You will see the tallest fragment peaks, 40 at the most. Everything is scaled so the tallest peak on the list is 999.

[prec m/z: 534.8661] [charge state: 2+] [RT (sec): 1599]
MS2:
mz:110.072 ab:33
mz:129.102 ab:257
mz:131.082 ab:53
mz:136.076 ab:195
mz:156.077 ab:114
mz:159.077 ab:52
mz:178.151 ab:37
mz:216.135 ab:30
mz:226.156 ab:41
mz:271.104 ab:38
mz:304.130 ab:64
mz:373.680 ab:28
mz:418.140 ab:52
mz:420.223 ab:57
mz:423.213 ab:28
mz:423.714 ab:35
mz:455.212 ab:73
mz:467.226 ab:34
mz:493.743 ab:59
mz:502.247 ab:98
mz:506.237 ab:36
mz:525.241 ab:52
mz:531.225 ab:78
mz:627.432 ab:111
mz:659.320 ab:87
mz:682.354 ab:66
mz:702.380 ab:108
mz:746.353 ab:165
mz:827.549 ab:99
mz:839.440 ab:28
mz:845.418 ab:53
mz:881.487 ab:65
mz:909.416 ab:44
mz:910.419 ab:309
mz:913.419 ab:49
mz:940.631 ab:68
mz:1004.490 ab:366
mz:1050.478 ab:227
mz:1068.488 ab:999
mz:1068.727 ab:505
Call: KLSIPVKKR
Certainty: 0.90
Modified residues: none; Theoretical neutral mass: 1067.7179 Da; Bonds covered: 3 of 8; Protein's organism: Homo sapiens
Peak annotations: y5 = 627.432, y7 = 827.549, y8 = 940.631, precursor = 1068.727
Looks chimeric with: GTYSKIM(ox)DH/2 at m/z 534.25, with y1 = 156.077, b2 = 159.077, y2 = 271.104, y3 = 418.140, y4 = 531.225, y5 = 659.320, y6 = 746.353, y7 = 909.416

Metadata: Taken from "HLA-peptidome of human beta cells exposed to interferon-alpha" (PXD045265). The sample was obtained from Homo sapiens. There was no protease digestion in this experiment. Instrument = Q Exactive HF.